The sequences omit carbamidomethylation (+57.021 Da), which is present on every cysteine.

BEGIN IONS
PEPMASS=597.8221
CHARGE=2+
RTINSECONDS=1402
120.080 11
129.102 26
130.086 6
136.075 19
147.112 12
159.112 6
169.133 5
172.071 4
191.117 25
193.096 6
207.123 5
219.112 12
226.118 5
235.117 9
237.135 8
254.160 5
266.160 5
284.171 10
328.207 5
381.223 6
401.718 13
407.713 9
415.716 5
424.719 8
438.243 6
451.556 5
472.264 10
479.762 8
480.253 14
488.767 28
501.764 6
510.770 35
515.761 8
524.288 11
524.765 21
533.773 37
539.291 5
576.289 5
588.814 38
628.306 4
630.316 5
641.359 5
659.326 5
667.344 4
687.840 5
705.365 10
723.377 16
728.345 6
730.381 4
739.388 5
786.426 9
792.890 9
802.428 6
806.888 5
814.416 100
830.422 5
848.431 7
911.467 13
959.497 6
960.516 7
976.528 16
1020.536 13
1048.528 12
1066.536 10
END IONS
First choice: FAPRPSTGPHK, 99%
Modifications: none; Calculated monoisotopic mass: 1193.6305 Da; Bond coverage: 8 of 10
Fragment matches: b8 = 814.416, precursor-H2O++ = 588.814, y9++ = 488.767, y1-H2O = 129.102, a2 = 191.117, b10++ = 524.765, y7 = 723.377, y9 = 976.528, y9-NH3++ = 480.253, b9 = 911.467, a10 = 1020.536, y1 = 147.112, b10 = 1048.528, b2 = 219.112, y10++ = 524.288, Imm-F = 120.080, y2 = 284.171, y7-H2O = 705.365, b4 = 472.264, b8++ = 407.713, int. PH = 235.117, a8 = 786.426, b10-H2O++ = 515.761, y9-H2O++ = 479.762, y9-NH3 = 959.497, y1-NH3 = 130.086, y3 = 381.223, y4 = 438.243, y2-H2O = 266.160, b7-H2O = 739.388, int. PH-CO = 207.123, y5 = 539.291, int. PR = 254.160

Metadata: Origin (species): Homo sapiens. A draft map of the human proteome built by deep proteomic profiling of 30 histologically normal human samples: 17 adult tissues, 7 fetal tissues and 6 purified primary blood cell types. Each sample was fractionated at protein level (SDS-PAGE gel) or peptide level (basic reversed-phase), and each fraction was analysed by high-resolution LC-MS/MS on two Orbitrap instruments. Sample details: clinical group: histologically normal; time: fetal; material: testis; extract: basic reversed-phase peptide fractionation; method: basic reversed-phase fractionation, LTQ Orbitrap Elite; fraction: 17. Acquired with HCD fragmentation.